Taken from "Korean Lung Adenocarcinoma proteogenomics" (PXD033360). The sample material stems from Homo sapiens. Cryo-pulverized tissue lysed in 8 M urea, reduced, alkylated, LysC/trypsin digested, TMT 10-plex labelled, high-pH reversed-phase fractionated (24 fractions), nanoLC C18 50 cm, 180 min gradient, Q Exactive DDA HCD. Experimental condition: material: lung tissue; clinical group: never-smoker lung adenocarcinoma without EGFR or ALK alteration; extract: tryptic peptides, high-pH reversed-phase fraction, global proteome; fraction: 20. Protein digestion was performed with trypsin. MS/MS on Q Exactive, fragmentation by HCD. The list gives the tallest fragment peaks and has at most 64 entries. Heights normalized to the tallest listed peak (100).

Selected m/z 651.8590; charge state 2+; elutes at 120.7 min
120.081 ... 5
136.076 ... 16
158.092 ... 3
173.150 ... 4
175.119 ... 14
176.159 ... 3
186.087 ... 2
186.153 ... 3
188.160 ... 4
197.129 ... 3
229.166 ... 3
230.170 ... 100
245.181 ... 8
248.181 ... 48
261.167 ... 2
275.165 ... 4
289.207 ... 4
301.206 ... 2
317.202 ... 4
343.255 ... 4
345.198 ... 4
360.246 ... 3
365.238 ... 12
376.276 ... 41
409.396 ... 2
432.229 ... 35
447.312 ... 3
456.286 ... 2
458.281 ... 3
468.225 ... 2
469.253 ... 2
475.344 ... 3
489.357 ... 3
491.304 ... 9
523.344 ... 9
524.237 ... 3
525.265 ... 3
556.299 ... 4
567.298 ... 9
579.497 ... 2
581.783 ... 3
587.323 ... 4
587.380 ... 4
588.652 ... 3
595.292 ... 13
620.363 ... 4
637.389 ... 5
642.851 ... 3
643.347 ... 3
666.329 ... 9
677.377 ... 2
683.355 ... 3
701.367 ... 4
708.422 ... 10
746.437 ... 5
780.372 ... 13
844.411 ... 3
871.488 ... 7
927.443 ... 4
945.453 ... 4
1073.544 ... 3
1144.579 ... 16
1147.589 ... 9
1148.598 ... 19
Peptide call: (tmt)-SDYANFK(tmt), 0.99
Molecular formula: C54[13C]8H93N11[15N]2O17
Precursor mass error: +1.0 ppm
Observed mass: 1301.703 Da
Specificity: one end was not made by the enzyme
Stretches of unproven order: none
Assignments:
120.081 ... 5 Imm-F
136.076 ... 16 Imm-Y
158.092 ... 3 ?
173.150 ... 4 ?
175.119 ... 14 ?
176.159 ... 3 ?
186.087 ... 2 ?
186.153 ... 3 ?
188.160 ... 4 ?
197.129 ... 3 ?
229.166 ... 3 ?
230.170 ... 100 tag ion
245.181 ... 8 ?
248.181 ... 48 ?
261.167 ... 2 ?
275.165 ... 4 ?
289.207 ... 4 a1
301.206 ... 2 ?
317.202 ... 4 b1
343.255 ... 4 ?
345.198 ... 4 ?
360.246 ... 3 ?
365.238 ... 12 ?
376.276 ... 41 y1
409.396 ... 2 ?
432.229 ... 35 b2
447.312 ... 3 ?
456.286 ... 2 ?
458.281 ... 3 ?
468.225 ... 2 ?
469.253 ... 2 ?
475.344 ... 3 ?
489.357 ... 3 ?
491.304 ... 9 ?
523.344 ... 9 y2
524.237 ... 3 ?
525.265 ... 3 ?
556.299 ... 4 ?
567.298 ... 9 a3
579.497 ... 2 ?
581.783 ... 3 ?
587.323 ... 4 ?
587.380 ... 4 ?
588.652 ... 3 ?
595.292 ... 13 b3
620.363 ... 4 y3-NH3
637.389 ... 5 y3
642.851 ... 3 parent-H2O++
643.347 ... 3 parent-NH3++
666.329 ... 9 b4
677.377 ... 2 ?
683.355 ... 3 ?
701.367 ... 4 ?
708.422 ... 10 y4
746.437 ... 5 ?
780.372 ... 13 b5
844.411 ... 3 ?
871.488 ... 7 y5
927.443 ... 4 b6
945.453 ... 4 ?
1073.544 ... 3 ?
1144.579 ... 16 ?
1147.589 ... 9 ?
1148.598 ... 19 ?